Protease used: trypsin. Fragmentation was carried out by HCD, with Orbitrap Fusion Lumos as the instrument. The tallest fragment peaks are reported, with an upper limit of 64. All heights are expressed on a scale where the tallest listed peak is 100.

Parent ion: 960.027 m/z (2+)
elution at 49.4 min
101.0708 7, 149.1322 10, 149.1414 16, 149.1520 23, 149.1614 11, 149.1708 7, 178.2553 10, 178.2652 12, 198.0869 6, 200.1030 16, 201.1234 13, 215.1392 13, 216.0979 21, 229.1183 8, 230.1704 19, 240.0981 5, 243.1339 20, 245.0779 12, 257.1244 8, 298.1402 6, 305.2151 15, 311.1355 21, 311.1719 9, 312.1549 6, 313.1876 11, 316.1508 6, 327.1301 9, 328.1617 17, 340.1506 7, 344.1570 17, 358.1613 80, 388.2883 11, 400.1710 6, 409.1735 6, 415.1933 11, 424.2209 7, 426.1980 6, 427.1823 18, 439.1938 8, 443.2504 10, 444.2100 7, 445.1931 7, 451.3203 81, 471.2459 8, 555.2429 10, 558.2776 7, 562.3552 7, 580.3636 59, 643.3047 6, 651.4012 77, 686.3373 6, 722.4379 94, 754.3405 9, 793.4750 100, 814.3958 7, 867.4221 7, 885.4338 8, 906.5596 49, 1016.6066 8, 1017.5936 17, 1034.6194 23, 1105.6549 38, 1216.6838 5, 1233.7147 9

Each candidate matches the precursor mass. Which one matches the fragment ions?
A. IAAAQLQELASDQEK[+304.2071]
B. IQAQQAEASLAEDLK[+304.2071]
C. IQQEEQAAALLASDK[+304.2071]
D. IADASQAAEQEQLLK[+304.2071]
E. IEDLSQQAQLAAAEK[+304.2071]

The answer is E. Series b and y, matched ions: 2 for A, 2 for B, 1 for C, 1 for D and 16 for E.

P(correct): 99%
Peaks accounted for: 451.3203 is y(1), 580.3636 is y(2), 651.4012 is y(3), 722.4379 is y(4), 793.4750 is y(5), 906.5596 is y(6), 1034.6194 is y(7), 1105.6549 is y(8), 1233.7147 is y(9), 243.1339 is b(2), 358.1613 is b(3), 471.2459 is b(4), 558.2776 is b(5), 686.3373 is b(6), 814.3958 is b(7), 885.4338 is b(8), 562.3552 is y(2)-H2O, 1016.6066 is y(7)-H2O, 1017.5936 is y(7)-NH3, 1216.6838 is y(9)-NH3, 340.1506 is b(3)-H2O, 867.4221 is b(8)-H2O, 215.1392 is a(2), 443.2504 is a(4), 198.0869 is int SQ-H2O, 200.1030 is int QA, 201.1234 is int LS, 216.0979 is int SQ, 229.1183 is int DL, 245.0779 is int ED, 257.1244 is int QQ, 298.1402 is int DLS-H2O, 313.1876 is int AQL, 316.1508 is int DLS, 328.1617 is int QQA, 344.1570 is int SQQ, 415.1933 is int SQQA, 444.2100 is int DLSQ, 445.1931 is int EDLS, 101.0708 is Imm-Q, 305.2151 is cleaved tag